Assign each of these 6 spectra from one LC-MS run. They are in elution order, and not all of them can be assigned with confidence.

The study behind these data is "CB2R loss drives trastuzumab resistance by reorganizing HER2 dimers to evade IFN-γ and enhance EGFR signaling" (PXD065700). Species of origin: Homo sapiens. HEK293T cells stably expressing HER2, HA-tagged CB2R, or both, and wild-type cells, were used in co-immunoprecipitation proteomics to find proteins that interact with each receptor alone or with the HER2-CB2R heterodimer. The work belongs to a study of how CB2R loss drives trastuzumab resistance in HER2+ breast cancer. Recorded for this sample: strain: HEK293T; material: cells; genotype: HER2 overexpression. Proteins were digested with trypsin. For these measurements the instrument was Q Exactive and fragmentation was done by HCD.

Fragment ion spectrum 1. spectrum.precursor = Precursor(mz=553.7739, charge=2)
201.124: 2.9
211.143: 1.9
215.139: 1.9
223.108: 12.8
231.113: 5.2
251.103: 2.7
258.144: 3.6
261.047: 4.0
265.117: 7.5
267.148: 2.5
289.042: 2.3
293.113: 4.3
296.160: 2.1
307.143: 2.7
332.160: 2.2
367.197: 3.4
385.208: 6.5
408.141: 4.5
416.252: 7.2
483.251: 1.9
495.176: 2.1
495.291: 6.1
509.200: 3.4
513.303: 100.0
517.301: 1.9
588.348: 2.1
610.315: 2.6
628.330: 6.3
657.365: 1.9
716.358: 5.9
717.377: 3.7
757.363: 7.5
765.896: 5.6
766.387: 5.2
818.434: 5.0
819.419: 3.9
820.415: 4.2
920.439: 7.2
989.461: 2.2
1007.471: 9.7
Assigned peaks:
- 416.252: y4
- 513.303: y5 +P
- 628.330: y6 +D
- 920.439: y8 +YE
- 1007.471: y9 +S
- 201.124: y2-NH3
- 495.291: y5-H2O
- 610.315: y6-H2O
- 989.461: y9-H2O
- 332.160: b3-H2O
- 223.108: int SY-CO
- 251.103: int SY
- 265.117: int YE-CO
- 293.113: int YE
- 296.160: int PPT
- 367.197: int PPTA
- 408.141: int YED
- 495.176: int SYED
What it could be:
  VSYEDPPTAK [99%]
Monoisotopic mass: 1105.5292 Da
Order not shown by the fragments: Y3-E4, P7-K10

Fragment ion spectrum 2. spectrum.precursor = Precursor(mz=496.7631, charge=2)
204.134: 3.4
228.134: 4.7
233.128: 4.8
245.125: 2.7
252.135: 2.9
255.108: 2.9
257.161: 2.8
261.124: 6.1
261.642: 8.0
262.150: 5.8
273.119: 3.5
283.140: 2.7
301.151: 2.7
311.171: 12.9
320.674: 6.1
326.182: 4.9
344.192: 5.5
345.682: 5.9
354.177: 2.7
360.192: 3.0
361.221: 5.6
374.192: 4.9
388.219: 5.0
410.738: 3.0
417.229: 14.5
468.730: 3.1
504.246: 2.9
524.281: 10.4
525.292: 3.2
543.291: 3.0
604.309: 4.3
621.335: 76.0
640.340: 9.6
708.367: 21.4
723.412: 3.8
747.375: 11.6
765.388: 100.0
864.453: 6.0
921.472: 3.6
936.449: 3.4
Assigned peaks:
- 262.150: y2 +SR
- 361.221: y3 +V
- 524.281: y4 +Y
- 621.335: y5 +P
- 311.171: y5^2
- 708.367: y6 +S
- 765.388: y7 +G
- 864.453: y8 +V
- 921.472: y9 +G
- 228.134: b3 +AGV
- 245.125: y2-NH3
- 344.192: y3-NH3
- 604.309: y5-NH3
- 345.682: y6-H2O^2
- 747.375: y7-H2O
- 374.192: y7-H2O^2
- 354.177: b5-H2O
- 233.128: int PY-CO
- 261.124: int PY
- 301.151: int GVGS
- 360.192: int PYV
What it could be:
  AGVGSPYVSR [99%]
Monoisotopic mass: 991.5087 Da
Order not shown by the fragments: S9-R10

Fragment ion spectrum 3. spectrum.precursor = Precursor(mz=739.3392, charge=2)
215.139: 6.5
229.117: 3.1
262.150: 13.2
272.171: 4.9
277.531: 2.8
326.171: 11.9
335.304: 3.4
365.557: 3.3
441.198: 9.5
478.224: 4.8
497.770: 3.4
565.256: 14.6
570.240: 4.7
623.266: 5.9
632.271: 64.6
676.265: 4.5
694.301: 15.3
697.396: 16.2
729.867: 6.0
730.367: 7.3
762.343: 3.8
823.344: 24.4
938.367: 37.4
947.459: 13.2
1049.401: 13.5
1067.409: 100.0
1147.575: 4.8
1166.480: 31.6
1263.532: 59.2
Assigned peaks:
- 262.150: y2 +SR
- 478.224: y4 +SE
- 565.256: y5 +S
- 694.301: y6 +E
- 823.344: y7 +E
- 938.367: y8 +D
- 1067.409: y9 +E
- 1166.480: y10 +V
- 1263.532: y11 +P
- 632.271: y11^2
- 215.139: b2 +TL
- 1049.401: y9-H2O
- 623.266: y11-H2O^2
- 229.117: int VE
- 326.171: int PVE
- 441.198: int PVED
- 570.240: int PVEDE
What it could be:
  TLPVEDEESSESR [99%]
Monoisotopic mass: 1476.6580 Da
Order not shown by the fragments: T1-L2, S10-E11, S12-R13

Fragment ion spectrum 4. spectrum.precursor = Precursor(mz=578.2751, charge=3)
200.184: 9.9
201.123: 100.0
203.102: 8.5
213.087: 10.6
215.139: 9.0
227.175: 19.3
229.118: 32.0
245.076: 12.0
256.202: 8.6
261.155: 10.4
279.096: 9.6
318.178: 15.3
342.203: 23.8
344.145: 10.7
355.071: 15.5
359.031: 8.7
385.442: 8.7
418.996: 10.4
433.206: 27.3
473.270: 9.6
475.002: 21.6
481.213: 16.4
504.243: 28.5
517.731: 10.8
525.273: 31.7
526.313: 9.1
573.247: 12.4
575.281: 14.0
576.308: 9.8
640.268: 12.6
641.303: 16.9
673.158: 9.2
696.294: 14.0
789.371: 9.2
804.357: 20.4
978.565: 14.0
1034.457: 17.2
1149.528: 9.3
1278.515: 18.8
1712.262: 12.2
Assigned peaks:
- 261.155: y2 +GK(cam)
- 318.178: y3 +G
- 433.206: y4 +D
- 504.243: y5 +A
- 641.303: y6 +H
- 804.357: y7 +Y
- 1034.457: y9 +TE
- 517.731: y9^2
- 1278.515: y11 +DE
- 227.175: b2 +LL
- 342.203: b3 +D
- 573.247: y10-H2O^2
- 344.145: int DID
What it could be:
  LLDIDETEYHADGGK(cam) [45%]
  LLDIDETEYHAD(cam)GGK [20%]
  something else [35%]
These differ only in where the modification sits.

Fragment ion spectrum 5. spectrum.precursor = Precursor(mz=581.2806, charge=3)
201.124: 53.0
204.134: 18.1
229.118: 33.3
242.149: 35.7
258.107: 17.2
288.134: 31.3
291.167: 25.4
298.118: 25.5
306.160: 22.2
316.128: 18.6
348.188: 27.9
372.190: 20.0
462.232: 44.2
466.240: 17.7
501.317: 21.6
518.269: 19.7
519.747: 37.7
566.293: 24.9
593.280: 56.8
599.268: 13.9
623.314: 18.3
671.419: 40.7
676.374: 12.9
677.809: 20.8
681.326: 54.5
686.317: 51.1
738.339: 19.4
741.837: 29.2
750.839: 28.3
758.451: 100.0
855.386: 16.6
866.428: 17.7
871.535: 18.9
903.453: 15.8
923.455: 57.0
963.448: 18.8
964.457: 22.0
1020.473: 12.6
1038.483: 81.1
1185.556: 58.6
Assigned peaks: none made
What it could be: no peptide assigned

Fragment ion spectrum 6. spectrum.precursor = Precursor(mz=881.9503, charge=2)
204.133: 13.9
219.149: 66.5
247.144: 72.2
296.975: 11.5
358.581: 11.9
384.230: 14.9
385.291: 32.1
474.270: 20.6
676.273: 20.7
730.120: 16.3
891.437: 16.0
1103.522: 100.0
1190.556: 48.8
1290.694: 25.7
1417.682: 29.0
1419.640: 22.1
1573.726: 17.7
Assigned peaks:
- 204.133: y1 +K(cam)
- 891.437: y7
- 1103.522: y9 +PD
- 1190.556: y10 +S
- 1417.682: y13 +GGL
- 247.144: b2 +VF
- 219.149: a2
What it could be:
  VFVGGLSPDTSEEQIK(cam) [15%]
  VFVGGLSPDTSEE(cam)QIK [10%]
  VFVGGLSPDTSE(cam)EQIK [10%]
  something else [65%]
These differ only in where the modification sits.